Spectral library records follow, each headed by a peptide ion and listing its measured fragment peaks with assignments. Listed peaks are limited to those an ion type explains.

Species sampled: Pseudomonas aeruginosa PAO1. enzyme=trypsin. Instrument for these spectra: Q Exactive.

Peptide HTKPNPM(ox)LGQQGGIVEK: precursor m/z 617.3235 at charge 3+
- 212.102 , 28 "PN internal"
- 239.113 , 44 "b_2"
- 245.095 , 28 "PM(ox) internal"
- 258.144 , 58 "y_2-H2O"
- 276.154 , 43 "y_2"
- 281.143 , 10 "b_5-NH3^2"
- 329.670 , 12 "b_6-NH3^2"
- 349.196 , 13 "b_3-H2O"
- 356.699 , 9 "y_7-H2O^2"
- 365.702 , 12 "y_7^2"
- 375.223 , 36 "y_3"
- 402.694 , 10 "b_7-H2O^2"
- 411.700 , 12 "b_7^2"
- 459.234 , 9 "b_8-H2O^2"
- 560.289 , 10 "b_5-H2O"
- 561.276 , 29 "b_5-NH3"
- 578.300 , 42 "b_5"
- 595.992 , 11 "prec-CH4SO^3"
- 602.351 , 47 "y_6"
- 604.832 , 27 "y_12-CH4SO^2"
- 611.323 , 9 "prec-H2O^3"
- 636.831 , 23 "y_12^2"
- 681.830 , 29 "b_13^2"
- 712.394 , 9 "y_7-H2O"
- 713.381 , 24 "y_7-NH3"
- 730.402 , 32 "y_7"
- 738.377 , 9 "b_14^2"
- 841.438 , 21 "y_8-NH3"
- 858.465 , 24 "y_8"
- 898.466 , 20 "y_9-NH3"
- 915.488 , 100 "y_9"
- 1028.568 , 49 "y_10"
Assignment confidence: high, 99%

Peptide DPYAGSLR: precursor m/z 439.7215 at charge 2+
- 175.119 , 58 "y_1"
- 185.092 , 25 "a_2"
- 288.202 , 15 "y_2"
- 432.254 , 58 "y_4"
- 503.290 , 100 "y_5"
- 666.358 , 69 "y_6"
Assignment confidence: high, 99%